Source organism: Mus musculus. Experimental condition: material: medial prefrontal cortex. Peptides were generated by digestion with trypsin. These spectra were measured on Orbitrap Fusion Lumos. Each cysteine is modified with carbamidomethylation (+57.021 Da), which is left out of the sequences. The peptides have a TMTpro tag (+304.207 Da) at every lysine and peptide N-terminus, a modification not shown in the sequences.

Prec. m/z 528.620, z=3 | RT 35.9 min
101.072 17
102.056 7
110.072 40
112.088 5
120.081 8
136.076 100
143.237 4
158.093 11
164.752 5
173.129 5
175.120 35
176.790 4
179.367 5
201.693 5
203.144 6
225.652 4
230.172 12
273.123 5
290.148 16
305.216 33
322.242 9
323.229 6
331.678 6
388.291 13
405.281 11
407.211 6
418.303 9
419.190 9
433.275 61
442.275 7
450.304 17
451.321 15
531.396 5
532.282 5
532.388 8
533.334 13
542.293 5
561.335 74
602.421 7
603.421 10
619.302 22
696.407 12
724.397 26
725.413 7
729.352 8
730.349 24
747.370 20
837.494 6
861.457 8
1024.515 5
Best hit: QQYLQSIEDR
Match probability: 99%
Formula: C62[13C]7H111N17[15N]2O23; Calculated monoisotopic mass: 1582.8276 Da; Share of listed intensity explained: 68%; Bonds covered: 9 of 9; Protein's organism: Mus musculus; Order not shown by the fragments: none
Fragment annotation: imm. Q 101.07, imm. E 102.06, imm. R-NH3 112.09, imm. Y 136.08, y1-NH3+ 158.09, y1+ 175.12, y2-NH3+ 273.12, y2+ 290.15, tag ion 305.22, a1+ 405.28, y3+ 419.19, b1+ 433.28, y4+ 532.28, a2+ 533.33, b2+ 561.34, y5+ 619.30, a3+ 696.41, b3+ 724.40, y6-H2O+ 729.35, y6-NH3+ 730.35, y6+ 747.37, b4+ 837.49